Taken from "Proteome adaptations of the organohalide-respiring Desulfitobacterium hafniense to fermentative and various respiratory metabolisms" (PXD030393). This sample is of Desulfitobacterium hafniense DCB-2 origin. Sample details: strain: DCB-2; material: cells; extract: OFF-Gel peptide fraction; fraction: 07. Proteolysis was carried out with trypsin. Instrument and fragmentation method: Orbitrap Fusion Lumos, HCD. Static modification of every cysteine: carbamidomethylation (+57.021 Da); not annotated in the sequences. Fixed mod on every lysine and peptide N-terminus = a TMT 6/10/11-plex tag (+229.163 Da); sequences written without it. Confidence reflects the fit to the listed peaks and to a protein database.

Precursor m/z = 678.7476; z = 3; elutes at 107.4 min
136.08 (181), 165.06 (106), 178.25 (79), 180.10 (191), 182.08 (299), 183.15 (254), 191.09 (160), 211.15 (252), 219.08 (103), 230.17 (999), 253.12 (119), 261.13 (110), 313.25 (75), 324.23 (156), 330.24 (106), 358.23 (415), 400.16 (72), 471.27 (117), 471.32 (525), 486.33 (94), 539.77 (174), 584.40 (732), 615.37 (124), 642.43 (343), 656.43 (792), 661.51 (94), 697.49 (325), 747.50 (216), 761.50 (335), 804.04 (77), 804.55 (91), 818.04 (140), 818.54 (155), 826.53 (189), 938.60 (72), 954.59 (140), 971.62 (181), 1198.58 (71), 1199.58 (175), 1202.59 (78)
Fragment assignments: 182.08 is y1+ +Y, 253.12 is y2+ +A, 400.16 is y3+ +M[+15.9949], 358.23 is b1+ +Q, 471.32 is b2+ +L, 584.40 is b3+ +L, 697.49 is b4+ +I, 826.53 is b5+ +E, 954.59 is b6+ +Q, 656.43 is b7++ +K, 761.50 is b9++ +PL, 818.04 is b10++ +L, 330.24 is a1+, 183.15 is PL-CO internal, 191.09 is M[+15.9949]A-CO internal, 211.15 is PL internal, 219.08 is M[+15.9949]A internal, 261.13 is LM[+15.9949] internal, 324.23 is PLL internal, 471.27 is PLLM[+15.9949] internal, 486.33 is QK internal, 615.37 is EQK internal, 136.08 is Imm-Y, 230.17 is whole tag, 818.54 is b10++ 13C
Peptide call: QLLIEQKPLLM[+15.9949]AY 99%
Formula: C89[13C]8H162N18[15N]2O24S | Share of listed intensity explained: 77% | Bonds covered: 11 of 12 | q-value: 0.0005 | Precursor neutral mass: 2033.221 Da | Order taken from the database: P8-L9